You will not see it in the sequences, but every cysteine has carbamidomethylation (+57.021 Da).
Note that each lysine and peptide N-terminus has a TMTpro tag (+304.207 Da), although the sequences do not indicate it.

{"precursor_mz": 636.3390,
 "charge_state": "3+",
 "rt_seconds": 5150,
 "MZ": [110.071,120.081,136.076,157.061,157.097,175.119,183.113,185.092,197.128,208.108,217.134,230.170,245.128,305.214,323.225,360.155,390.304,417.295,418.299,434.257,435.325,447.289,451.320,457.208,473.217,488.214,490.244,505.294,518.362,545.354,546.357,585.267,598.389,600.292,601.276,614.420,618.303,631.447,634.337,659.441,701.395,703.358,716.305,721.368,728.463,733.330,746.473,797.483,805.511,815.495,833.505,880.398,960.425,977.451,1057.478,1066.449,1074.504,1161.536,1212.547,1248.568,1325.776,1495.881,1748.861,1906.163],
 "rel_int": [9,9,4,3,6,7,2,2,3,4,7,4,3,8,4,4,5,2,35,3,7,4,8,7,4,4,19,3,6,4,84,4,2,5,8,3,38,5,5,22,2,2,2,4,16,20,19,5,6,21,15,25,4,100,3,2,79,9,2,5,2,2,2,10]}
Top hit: LQISSPPFDQPMSR (99%)
Mods: only the fixed ones
Cleavages seen: 11 of 13
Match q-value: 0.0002
From protein: Cyclin-dependent kinase 17 (Cdk17, O35831)
Protein positions: 161-174
Taxon: Rattus norvegicus
Stretches of unproven order: P11-S13
Fragment matches: 977.451 = y8, 546.357 = b2, 1074.504 = y9, 618.303 = y5, 418.299 = b1, 880.398 = y7, 659.441 = b3, 815.495 = b5-H2O, 733.330 = y6, 490.244 = y4, 746.473 = b4, 728.463 = b4-H2O, 833.505 = b5, 1161.536 = y10, 120.081 = Imm-F, 601.276 = y5-NH3, 305.214 = tag ion, 175.119 = y1, 457.208 = int. PPFD, 805.511 = a5, 518.362 = a2, 157.097 = int. SP-CO, 1248.568 = y11, 390.304 = a1, 631.447 = a3, 600.292 = y5-H2O, 360.155 = int. PFD, 585.267 = int. PPFDQ, 473.217 = y4-NH3, 960.425 = y8-NH3, 488.214 = int. PFDQ, 1057.478 = y9-NH3, 245.128 = y2-NH3, 185.092 = int. SP, 716.305 = y6-NH3

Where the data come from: The specimen is from Rattus norvegicus. Peptides were generated by digestion with trypsin. MS used: Q Exactive HF.